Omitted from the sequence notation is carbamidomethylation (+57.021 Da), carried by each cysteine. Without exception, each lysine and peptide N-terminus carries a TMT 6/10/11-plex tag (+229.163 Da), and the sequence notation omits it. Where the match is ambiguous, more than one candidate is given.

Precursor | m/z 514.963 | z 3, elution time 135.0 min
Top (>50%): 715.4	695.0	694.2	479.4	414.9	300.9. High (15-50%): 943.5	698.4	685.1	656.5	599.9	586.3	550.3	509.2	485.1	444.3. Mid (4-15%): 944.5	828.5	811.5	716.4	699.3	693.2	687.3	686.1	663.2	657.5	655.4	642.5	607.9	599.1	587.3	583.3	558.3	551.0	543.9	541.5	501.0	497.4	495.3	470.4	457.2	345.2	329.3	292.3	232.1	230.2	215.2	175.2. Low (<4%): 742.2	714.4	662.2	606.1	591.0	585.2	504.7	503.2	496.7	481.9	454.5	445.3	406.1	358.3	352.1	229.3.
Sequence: VQEEIDRVIGR (99%)
PTMs: only the fixed ones
Formula: C63[13C]4H116N19[15N]O21
Theoretical neutral mass: 1541.8728 Da
Explained intensity: 67%
Cleavages seen: 8 of 10
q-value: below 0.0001
Stretches of unproven order: E4-D6
Matched peaks: y1 175.2, y2 232.1, y5 2+ 300.9, b1 329.3, y3 345.2, y7 2+ or b5 2+ 414.9, y4 444.3, y4 M+1 445.3, b2 457.2, y8-H2O 2+ 470.4, y8 2+ 479.4, precursor-H2O 3+ 509.2, y9 2+ 543.9, b7 2+ 550.3, a3 558.3, y5-NH3 583.3, b3 586.3, b3 M+1 587.3, b8 2+ 599.9, y10 2+ 607.9, b9 2+ 656.5, b10 2+ 685.1, b4-NH3 or y6-NH3 698.4, y6 or b4 715.4, y7 or b5 828.5, b6 943.5, b6 M+1 944.5

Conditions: In terms of species, the sample is from Rattus norvegicus. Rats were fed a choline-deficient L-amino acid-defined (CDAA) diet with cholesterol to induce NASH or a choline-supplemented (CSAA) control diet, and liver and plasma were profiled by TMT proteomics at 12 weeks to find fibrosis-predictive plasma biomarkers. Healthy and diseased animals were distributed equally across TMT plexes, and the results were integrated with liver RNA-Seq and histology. Sample details: strain: Han Wistar (RjHan:WI); time: 12 weeks on diet; diet: CDAA and CSAA animals mixed in one TMT plex. The protein sample was treated with trypsin for digestion. Fragmentation: CID; instrument: Orbitrap Fusion Lumos. The fragment scans are low resolution (about ±0.5 m/z).